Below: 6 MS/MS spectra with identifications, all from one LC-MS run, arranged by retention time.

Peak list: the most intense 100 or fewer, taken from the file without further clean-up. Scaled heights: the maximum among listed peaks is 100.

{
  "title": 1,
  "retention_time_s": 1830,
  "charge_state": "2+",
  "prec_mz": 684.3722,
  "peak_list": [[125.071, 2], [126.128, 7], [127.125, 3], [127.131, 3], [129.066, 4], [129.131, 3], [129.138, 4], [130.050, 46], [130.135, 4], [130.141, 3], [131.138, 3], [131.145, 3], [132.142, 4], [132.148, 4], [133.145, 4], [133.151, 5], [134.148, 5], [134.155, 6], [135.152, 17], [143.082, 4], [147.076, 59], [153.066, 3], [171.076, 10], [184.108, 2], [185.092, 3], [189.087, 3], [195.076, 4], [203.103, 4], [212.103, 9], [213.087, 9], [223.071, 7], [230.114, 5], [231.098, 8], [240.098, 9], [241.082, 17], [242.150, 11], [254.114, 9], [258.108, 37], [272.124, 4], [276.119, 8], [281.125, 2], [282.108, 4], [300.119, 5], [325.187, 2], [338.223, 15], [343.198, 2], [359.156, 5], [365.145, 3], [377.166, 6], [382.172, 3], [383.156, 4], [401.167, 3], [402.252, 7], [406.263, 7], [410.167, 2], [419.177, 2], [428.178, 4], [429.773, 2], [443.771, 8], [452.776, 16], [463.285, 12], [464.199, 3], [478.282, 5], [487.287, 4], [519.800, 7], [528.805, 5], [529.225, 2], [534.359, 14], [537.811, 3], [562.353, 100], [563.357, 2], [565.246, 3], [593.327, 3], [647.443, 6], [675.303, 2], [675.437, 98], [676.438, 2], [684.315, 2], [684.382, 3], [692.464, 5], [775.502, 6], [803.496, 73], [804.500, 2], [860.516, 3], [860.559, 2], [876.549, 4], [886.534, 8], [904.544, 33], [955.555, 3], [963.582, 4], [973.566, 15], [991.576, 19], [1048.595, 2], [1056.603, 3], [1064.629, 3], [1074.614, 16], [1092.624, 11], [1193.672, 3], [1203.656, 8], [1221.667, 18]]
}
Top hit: (+304.21)-TGVIQTSTEQ [confident, 99%]
Mass error: +2.5 ppm | Share of listed intensity explained: 75% | Termini: one end was not made by the enzyme
Interpreted peaks:
reporter ion: 126.128
reporter ion: 127.125
reporter ion: 127.131
y(1)-H2O: 129.066
reporter ion: 129.131
reporter ion: 129.138
reporter ion: 130.135
reporter ion: 130.141
reporter ion: 131.138
reporter ion: 131.145
reporter ion: 132.142
reporter ion: 132.148
reporter ion: 133.145
reporter ion: 133.151
reporter ion: 134.148
reporter ion: 134.155
reporter ion: 135.152
y(1): 147.076
int. TS-H2O: 171.076
int. TS: 189.087
int. TE-CO: 203.103
int. QT-H2O: 212.103
int. TE-H2O: 213.087
int. QT: 230.114
int. TE: 231.098
int. IQ: 242.150
y(2)-H2O: 258.108
y(2): 276.119
int. IQT-H2O: 325.187
int. IQT: 343.198
y(3)-H2O: 359.156
y(3): 377.166
b(1): 406.263
int. TSTE: 419.177
b(2): 463.285
y(4): 464.199
a(3): 534.359
b(3): 562.353
b(3) M+1: 563.357
y(5): 565.246
a(4): 647.443
b(4): 675.437
b(4) M+1: 676.438
a(5): 775.502
b(5): 803.496
b(5) M+1: 804.500
a(6): 876.549
b(6)-H2O: 886.534
b(6): 904.544
a(7): 963.582
b(7)-H2O: 973.566
b(7): 991.576
a(8): 1064.629
b(8)-H2O: 1074.614
b(8): 1092.624
a(9): 1193.672
b(9)-H2O: 1203.656
b(9): 1221.667

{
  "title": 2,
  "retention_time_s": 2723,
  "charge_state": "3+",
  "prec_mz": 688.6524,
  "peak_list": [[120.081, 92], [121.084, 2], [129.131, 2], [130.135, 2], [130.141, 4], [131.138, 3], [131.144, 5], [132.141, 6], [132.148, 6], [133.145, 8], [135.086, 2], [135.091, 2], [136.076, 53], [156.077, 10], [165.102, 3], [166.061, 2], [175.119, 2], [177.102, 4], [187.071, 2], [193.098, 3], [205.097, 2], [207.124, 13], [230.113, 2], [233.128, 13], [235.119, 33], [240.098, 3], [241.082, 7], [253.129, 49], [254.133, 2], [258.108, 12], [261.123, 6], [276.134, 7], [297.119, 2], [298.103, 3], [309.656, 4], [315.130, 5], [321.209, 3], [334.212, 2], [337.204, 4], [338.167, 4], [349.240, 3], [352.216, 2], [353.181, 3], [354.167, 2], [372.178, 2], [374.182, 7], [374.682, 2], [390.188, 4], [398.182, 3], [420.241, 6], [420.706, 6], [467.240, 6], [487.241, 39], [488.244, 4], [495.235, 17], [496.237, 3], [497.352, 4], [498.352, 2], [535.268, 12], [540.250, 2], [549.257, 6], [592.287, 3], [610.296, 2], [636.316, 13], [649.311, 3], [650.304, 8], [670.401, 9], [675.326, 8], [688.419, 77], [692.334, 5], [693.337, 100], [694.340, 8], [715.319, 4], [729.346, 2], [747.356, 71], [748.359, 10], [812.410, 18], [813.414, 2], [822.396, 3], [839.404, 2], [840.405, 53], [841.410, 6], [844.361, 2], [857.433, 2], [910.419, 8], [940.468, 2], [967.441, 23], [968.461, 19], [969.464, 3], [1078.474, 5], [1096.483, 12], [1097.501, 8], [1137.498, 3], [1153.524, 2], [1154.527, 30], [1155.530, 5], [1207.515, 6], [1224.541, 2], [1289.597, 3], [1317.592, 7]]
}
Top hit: (+304.21)-DDTGFQEGYPYPHPH [confident, 99%]
Mass error: +0.4 ppm | Share of listed intensity explained: 81% | Termini: one end was not made by the enzyme
Interpreted peaks:
immonium F: 120.081
immonium F M+1: 121.084
reporter ion: 129.131
reporter ion: 130.135
reporter ion: 130.141
reporter ion: 131.138
reporter ion: 131.144
reporter ion: 132.141
reporter ion: 132.148
reporter ion: 133.145
immonium Y: 136.076
y(1): 156.077
int. GF-CO: 177.102
int. EG: 187.071
int. GF: 205.097
int. QE-CO: 230.113
int. YP-CO: 233.128
y(2)-H2O: 235.119
int. QE-H2O: 240.098
y(2): 253.129
y(2) M+1: 254.133
int. QE: 258.108
int. YP: 261.123
int. FQ: 276.134
int. QEG-H2O: 297.119
int. QEG: 315.130
y(3)-H2O: 372.178
y(6)++: 374.182
y(6)++ M+1: 374.682
y(3): 390.188
int. YPH: 398.182
b(1): 420.241
y(4): 487.241
y(4) M+1: 488.244
int. PYPH: 495.235
int. PYPH M+1: 496.237
b(2): 535.268
int. PYPHP: 592.287
b(3): 636.316
y(5): 650.304
b(4)-H2O: 675.326
b(4): 693.337
b(4) M+1: 694.340
y(6): 747.356
y(6) M+1: 748.359
a(5): 812.410
a(5) M+1: 813.414
b(5)-H2O: 822.396
b(5): 840.405
b(5) M+1: 841.410
y(7): 910.419
a(6): 940.468
y(8): 967.441
b(6): 968.461
b(6) M+1: 969.464
y(9)-H2O: 1078.474
y(9): 1096.483
b(7): 1097.501
b(8)-NH3: 1137.498
b(8): 1154.527
b(8) M+1: 1155.530
y(10)-NH3: 1207.515
y(10): 1224.541
a(9): 1289.597
b(9): 1317.592

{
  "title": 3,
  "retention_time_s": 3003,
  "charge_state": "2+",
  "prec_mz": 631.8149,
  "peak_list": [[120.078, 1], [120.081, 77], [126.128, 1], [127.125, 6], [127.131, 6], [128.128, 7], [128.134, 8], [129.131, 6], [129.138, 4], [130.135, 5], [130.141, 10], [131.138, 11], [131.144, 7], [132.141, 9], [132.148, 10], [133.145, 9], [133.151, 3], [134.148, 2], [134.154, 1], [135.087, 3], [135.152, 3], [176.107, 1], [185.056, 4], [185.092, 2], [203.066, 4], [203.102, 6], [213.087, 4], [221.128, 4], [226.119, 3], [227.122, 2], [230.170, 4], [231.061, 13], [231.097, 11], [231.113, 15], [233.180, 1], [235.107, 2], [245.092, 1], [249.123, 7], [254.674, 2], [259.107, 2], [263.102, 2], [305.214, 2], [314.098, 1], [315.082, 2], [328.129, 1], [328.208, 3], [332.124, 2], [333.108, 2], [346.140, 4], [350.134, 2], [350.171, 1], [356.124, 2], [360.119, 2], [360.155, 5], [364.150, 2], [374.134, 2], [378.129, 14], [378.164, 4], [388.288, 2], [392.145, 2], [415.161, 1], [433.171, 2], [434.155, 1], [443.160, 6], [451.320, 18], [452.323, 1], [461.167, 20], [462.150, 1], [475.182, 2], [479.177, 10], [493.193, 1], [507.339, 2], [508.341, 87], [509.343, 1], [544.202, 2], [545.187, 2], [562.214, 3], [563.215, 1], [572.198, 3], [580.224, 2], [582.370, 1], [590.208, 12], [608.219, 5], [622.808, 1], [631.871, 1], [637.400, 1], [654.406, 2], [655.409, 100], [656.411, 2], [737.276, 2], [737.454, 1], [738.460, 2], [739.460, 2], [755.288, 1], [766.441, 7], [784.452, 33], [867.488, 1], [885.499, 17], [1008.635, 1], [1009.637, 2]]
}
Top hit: DDFTEFGK(+304.21) [confident, 99%]
Mass error: +0.1 ppm | Share of listed intensity explained: 88%
Interpreted peaks:
immonium F: 120.081
reporter ion: 126.128
reporter ion: 127.125
reporter ion: 127.131
reporter ion: 128.128
reporter ion: 128.134
reporter ion: 129.131
reporter ion: 129.138
reporter ion: 130.135
reporter ion: 130.141
reporter ion: 131.138
reporter ion: 131.144
reporter ion: 132.141
reporter ion: 132.148
reporter ion: 133.145
reporter ion: 133.151
reporter ion: 134.148
reporter ion: 134.154
reporter ion: 135.152
a(2): 203.066
int. TE-CO: 203.102
int. TE-H2O: 213.087
int. FT-CO: 221.128
b(2): 231.061
int. TE: 231.097
int. FT-H2O: 231.113
int. DF-CO: 235.107
int. FT: 249.123
int. DF: 263.102
whole tag: 305.214
int. DFT-H2O: 346.140
a(3): 350.134
b(3)-H2O: 360.119
int. FTE-H2O: 360.155
int. DFT: 364.150
b(3): 378.129
int. FTE: 378.164
y(1): 451.320
y(1) M+1: 452.323
b(4)-H2O: 461.167
b(4): 479.177
int. DFTE: 493.193
y(2): 508.341
y(2) M+1: 509.343
a(5): 580.224
b(5)-H2O: 590.208
b(5): 608.219
p-H2O++: 622.808
y(3)-H2O: 637.400
y(3): 655.409
y(3) M+1: 656.411
b(6)-H2O: 737.276
b(6): 755.288
y(4)-H2O: 766.441
y(4): 784.452
y(5)-H2O: 867.488
y(5): 885.499

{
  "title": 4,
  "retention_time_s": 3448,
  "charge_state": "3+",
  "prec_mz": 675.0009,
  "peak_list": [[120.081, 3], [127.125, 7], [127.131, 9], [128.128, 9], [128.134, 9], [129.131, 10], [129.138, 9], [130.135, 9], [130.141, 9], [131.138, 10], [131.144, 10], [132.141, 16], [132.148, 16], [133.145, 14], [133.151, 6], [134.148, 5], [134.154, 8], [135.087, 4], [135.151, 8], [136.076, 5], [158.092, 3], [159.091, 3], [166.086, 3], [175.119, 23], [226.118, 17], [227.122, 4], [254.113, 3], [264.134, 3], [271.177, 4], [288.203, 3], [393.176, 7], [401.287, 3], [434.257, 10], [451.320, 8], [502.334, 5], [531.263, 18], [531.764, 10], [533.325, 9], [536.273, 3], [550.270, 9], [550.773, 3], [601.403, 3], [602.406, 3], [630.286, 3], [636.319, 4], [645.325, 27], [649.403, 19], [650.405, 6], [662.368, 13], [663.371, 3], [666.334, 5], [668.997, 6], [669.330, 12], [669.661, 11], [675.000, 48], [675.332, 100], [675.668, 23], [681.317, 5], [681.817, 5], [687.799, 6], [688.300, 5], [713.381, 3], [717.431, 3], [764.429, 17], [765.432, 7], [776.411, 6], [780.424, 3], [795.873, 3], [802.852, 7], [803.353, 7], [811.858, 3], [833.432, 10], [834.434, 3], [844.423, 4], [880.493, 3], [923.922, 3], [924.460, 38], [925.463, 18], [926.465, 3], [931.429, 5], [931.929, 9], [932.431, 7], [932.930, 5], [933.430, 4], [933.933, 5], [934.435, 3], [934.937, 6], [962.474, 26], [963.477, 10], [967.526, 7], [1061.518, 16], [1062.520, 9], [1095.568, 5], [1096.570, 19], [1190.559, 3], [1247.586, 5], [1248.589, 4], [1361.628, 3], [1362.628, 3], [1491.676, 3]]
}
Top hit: (+304.21)-EVENGEHC(+57.02)DFTILR [confident, 99%]
Mass error: +0.4 ppm | Share of listed intensity explained: 79% | Termini: one end was not made by the enzyme
Interpreted peaks:
immonium F: 120.081
reporter ion: 127.125
reporter ion: 127.131
reporter ion: 128.128
reporter ion: 128.134
reporter ion: 129.131
reporter ion: 129.138
reporter ion: 130.135
reporter ion: 130.141
reporter ion: 131.138
reporter ion: 131.144
reporter ion: 132.141
reporter ion: 132.148
reporter ion: 133.145
reporter ion: 133.151
reporter ion: 134.148
reporter ion: 134.154
reporter ion: 135.151
y(1)-NH3: 158.092
y(1): 175.119
y(2)-NH3: 271.177
y(2): 288.203
y(3): 401.287
b(1): 434.257
y(4): 502.334
y(8)++: 531.263
y(8)++ M+1: 531.764
b(2): 533.325
b(7)++: 550.270
b(7)++ M+1: 550.773
b(8)++: 630.286
y(5): 649.403
y(5) M+1: 650.405
b(3): 662.368
b(3) M+1: 663.371
p-H2O+++: 668.997
p-NH3+++: 669.330
p-NH3+++ M+1: 669.661
p+++: 675.000
p+++ M+1: 675.332
p+++ M+2: 675.668
y(11)++: 681.317
y(11)++ M+1: 681.817
b(9)++: 687.799
b(9)++ M+1: 688.300
y(6): 764.429
y(6) M+1: 765.432
b(4): 776.411
b(11)-H2O++: 802.852
b(11)-H2O++ M+1: 803.353
b(11)++: 811.858
b(5): 833.432
b(5) M+1: 834.434
y(7): 924.460
y(7) M+1: 925.463
y(7) M+2: 926.465
b(6): 962.474
b(6) M+1: 963.477
y(8): 1061.518
y(8) M+1: 1062.520
y(9): 1190.559
y(10): 1247.586
y(10) M+1: 1248.589
y(11): 1361.628
y(11) M+1: 1362.628

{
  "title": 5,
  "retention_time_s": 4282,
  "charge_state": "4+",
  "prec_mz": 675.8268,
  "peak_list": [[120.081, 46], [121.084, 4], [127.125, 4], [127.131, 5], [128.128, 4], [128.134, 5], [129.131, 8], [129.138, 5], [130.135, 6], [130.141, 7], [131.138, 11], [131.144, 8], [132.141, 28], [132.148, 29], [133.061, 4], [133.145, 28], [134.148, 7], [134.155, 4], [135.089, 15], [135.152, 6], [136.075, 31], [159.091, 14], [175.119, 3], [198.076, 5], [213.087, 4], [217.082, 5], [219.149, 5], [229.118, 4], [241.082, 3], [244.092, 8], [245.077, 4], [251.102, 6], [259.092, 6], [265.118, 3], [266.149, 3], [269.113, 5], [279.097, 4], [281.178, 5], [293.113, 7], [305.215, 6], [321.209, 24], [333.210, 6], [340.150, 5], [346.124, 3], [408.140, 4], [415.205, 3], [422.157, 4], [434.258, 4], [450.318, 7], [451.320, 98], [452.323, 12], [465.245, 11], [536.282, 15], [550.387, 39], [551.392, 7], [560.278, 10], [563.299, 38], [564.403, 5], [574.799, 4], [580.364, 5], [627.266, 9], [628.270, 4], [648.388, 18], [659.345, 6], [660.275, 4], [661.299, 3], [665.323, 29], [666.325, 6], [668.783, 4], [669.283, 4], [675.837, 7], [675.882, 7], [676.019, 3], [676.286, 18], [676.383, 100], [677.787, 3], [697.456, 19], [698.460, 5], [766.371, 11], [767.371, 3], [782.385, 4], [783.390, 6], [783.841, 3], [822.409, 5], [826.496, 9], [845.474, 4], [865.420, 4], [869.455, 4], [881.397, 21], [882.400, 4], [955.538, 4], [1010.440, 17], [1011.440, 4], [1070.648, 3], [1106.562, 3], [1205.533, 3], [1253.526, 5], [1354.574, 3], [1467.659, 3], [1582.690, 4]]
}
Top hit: (+304.21)-C(+57.02)AETDENETLDYEEFVK(+304.21) [confident, 99%]
Mass error: +0.4 ppm | Share of listed intensity explained: 61% | Termini: one end was not made by the enzyme
Interpreted peaks:
immonium F: 120.081
immonium F M+1: 121.084
reporter ion: 127.125
reporter ion: 127.131
reporter ion: 128.128
reporter ion: 128.134
reporter ion: 129.131
reporter ion: 129.138
reporter ion: 130.135
reporter ion: 130.141
reporter ion: 131.138
reporter ion: 131.144
reporter ion: 132.141
reporter ion: 132.148
reporter ion: 133.145
reporter ion: 134.148
reporter ion: 134.155
reporter ion: 135.152
immonium Y: 136.075
int. TD: 217.082
int. LD: 229.118
int. EE-H2O: 241.082
int. EN: 244.092
int. DE: 245.077
int. DY-CO: 251.102
int. EE: 259.092
int. YE-CO: 265.118
int. DY: 279.097
int. YE: 293.113
whole tag: 305.215
int. ETD: 346.124
int. DYE: 408.140
int. YEE: 422.157
y(1): 451.320
y(1) M+1: 452.323
b(1): 465.245
b(2): 536.282
y(2): 550.387
y(2) M+1: 551.392
b(3): 665.323
b(3) M+1: 666.325
y(3): 697.456
y(3) M+1: 698.460
b(4): 766.371
b(4) M+1: 767.371
y(4): 826.496
b(5): 881.397
b(5) M+1: 882.400
y(5): 955.538
b(6): 1010.440
b(6) M+1: 1011.440
b(8): 1253.526
b(9): 1354.574
b(10): 1467.659
b(11): 1582.690

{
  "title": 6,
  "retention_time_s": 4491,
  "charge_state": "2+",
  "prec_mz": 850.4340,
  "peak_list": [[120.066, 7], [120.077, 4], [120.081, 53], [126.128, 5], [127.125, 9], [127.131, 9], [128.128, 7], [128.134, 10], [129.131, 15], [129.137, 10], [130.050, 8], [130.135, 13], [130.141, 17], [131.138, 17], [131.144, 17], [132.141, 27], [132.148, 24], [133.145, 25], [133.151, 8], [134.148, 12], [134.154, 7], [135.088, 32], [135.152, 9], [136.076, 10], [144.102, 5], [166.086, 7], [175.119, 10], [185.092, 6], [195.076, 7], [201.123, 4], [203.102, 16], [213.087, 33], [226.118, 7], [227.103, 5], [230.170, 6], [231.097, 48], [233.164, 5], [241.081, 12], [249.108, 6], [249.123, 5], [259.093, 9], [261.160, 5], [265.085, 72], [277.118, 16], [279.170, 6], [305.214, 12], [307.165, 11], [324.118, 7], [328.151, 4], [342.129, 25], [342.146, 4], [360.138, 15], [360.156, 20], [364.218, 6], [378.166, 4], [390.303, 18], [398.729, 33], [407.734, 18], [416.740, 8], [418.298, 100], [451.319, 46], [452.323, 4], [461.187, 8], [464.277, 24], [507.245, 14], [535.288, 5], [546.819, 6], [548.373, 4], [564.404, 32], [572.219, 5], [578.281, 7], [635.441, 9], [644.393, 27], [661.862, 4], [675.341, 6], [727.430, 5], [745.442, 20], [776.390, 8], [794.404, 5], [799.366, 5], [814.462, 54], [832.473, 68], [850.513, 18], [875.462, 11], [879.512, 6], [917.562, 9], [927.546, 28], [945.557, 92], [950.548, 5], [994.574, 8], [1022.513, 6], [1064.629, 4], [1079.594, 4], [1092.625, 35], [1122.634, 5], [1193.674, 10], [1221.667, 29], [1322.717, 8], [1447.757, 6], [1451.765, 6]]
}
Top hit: (+304.21)-LPETSLFETEET [confident, 99%]
Mass error: +0.6 ppm | Share of listed intensity explained: 63% | Termini: one end was not made by the enzyme
Interpreted peaks:
y(1): 120.066
immonium F: 120.081
reporter ion: 126.128
reporter ion: 127.125
reporter ion: 127.131
reporter ion: 128.128
reporter ion: 128.134
reporter ion: 129.131
reporter ion: 129.137
reporter ion: 130.135
reporter ion: 130.141
reporter ion: 131.138
reporter ion: 131.144
reporter ion: 132.141
reporter ion: 132.148
reporter ion: 133.145
reporter ion: 133.151
reporter ion: 134.148
reporter ion: 134.154
reporter ion: 135.152
int. SL: 201.123
int. PE: 227.103
y(2)-H2O: 231.097
int. LF-CO: 233.164
int. EE-H2O: 241.081
y(2): 249.108
int. FE-CO: 249.123
int. EE: 259.093
int. LF: 261.160
int. FE: 277.118
whole tag: 305.214
int. PET: 328.151
y(3)-H2O: 360.138
int. FET-H2O: 360.156
int. FET: 378.166
a(1): 390.303
b(1): 418.298
y(4)-H2O: 461.187
b(3): 644.393
b(4)-H2O: 727.430
b(4): 745.442
b(5)-H2O: 814.462
b(5): 832.473
a(6): 917.562
b(6)-H2O: 927.546
b(6): 945.557
a(7): 1064.629
b(7): 1092.625
a(8): 1193.674
b(8): 1221.667
b(9): 1322.717
b(10): 1451.765

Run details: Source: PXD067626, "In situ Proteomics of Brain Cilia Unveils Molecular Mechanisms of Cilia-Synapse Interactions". The sample was prepared from Mus musculus. Experimental condition: extract: streptavidin-enriched biotinylated proteins; fraction: fraction 2. The proteins had been digested by trypsin. Fragmentation mode: HCD.